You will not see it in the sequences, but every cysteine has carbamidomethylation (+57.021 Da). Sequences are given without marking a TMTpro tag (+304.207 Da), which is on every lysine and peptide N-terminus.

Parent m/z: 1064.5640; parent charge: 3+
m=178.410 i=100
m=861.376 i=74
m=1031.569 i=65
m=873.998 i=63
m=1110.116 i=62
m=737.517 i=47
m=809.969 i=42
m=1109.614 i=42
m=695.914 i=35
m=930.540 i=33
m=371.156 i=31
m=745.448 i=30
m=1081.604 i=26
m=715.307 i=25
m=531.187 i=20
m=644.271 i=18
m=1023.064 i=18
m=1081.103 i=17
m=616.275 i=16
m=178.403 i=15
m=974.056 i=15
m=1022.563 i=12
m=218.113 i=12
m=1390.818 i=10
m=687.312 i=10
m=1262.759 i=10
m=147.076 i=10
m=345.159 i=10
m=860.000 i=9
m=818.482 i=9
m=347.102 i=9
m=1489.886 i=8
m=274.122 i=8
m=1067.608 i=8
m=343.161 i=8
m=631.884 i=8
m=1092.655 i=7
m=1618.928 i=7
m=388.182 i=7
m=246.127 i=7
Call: KPEEGLQVEQLSDVGIPSGECLAQ
Match confidence: confident
Modified residues: only the fixed ones
Calculated monoisotopic mass: 3190.6677 Da
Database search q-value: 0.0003
From protein: Extracellular matrix organizing protein FRAS1 (FRAS1, Q86XX4)
Taxon: Homo sapiens
Measured neutral mass: 3190.670 Da
Order not fixed by the main ion series: P2-E4, G5-L6, P17-L22
Fragment matches: 861.38 (y8); 1031.57 (b13²⁺); 874.00 (b10²⁺); 1110.12 (b15²⁺ 13C); 737.52 (b1); 809.97 (b9²⁺); 1109.61 (b15²⁺); 695.91 (b7²⁺); 930.54 (b11²⁺); 371.16 (internal PSGE); 745.45 (b8²⁺); 1081.60 (b14²⁺ 13C); 531.19 (internal PSGEC); 644.27 (internal PSGECL); 1023.06 (b13-NH3²⁺); 1081.10 (b14²⁺); 974.06 (b12²⁺); 1022.56 (b13-H2O²⁺); 218.11 (y2); 1390.82 (b7); 1262.76 (b6); 147.08 (y1); 345.16 (internal CLA); 347.10 (internal GEC); 1489.89 (b8); 274.12 (internal CL); 631.88 (b6²⁺); 1092.66 (b4); 1618.93 (b9); 246.13 (internal CL-CO)

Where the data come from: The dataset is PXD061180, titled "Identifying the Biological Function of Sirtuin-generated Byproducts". Origin (species): Homo sapiens. The sample: strain: HCT116; material: cell lysate; extract: soluble fraction after 48-58 °C heat gradient; multiplexed treatments: water control, O-acetyl-ADP-ribose, ADP-ribose, nicotinamide, NAD, AMP (1 mM each). For digestion, trypsin was used. Acquisition details: instrument Orbitrap Fusion Lumos, fragmentation HCD.